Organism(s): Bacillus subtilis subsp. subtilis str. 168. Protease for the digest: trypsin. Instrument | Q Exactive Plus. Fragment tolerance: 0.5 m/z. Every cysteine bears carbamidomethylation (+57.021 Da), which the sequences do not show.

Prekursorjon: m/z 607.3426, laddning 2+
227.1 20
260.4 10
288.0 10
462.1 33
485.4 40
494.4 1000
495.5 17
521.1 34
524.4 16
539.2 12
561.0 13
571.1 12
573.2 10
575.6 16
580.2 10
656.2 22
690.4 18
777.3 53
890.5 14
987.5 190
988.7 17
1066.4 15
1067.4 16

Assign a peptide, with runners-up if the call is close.
LLPLSDLGSGGGK (99%)

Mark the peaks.
227.1 (b2); 462.1 (y6); 485.4 (y11-H2O²⁺); 494.4 (y11²⁺); 777.3 (y9); 987.5 (y11)

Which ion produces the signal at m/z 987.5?
That's y11 at m/z 987.5, in other words the last 11 residues (PLSDLGSGGGK), charge 1+.